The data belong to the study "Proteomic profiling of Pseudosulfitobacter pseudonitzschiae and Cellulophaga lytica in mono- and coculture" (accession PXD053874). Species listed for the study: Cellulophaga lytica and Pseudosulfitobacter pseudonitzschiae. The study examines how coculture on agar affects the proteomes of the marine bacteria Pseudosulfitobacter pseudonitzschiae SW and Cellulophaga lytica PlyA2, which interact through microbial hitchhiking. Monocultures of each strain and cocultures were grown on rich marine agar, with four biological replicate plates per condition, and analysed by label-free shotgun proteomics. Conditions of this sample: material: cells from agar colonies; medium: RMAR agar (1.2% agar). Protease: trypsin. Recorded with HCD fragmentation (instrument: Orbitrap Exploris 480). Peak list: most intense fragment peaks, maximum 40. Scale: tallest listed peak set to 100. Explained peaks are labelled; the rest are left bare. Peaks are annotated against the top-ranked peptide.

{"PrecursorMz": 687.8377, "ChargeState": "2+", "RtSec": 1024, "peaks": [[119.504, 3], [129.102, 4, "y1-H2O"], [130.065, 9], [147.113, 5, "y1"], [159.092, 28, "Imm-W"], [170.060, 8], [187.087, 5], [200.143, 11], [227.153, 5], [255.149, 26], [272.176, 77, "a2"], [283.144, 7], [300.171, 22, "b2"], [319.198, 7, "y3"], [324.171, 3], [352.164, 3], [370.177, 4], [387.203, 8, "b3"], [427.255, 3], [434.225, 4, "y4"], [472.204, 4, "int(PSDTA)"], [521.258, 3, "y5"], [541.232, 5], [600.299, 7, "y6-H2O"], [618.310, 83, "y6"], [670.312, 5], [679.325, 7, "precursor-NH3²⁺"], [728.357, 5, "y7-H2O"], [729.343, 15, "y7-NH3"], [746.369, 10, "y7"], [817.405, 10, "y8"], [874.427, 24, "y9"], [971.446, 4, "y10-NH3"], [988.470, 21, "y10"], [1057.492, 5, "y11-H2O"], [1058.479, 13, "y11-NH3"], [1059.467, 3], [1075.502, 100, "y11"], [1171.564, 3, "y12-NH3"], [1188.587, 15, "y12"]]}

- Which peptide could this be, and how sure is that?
  WLSNGAQPSDTAK
Estimated confidence: 0.99

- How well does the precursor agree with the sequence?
  m/z calculated: 687.8360. Resulting error: +2.4 ppm.

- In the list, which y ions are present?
  y1, y3, y4, y5, y6, y7, y8, y9, y10, y11 and y12.

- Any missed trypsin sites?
  None.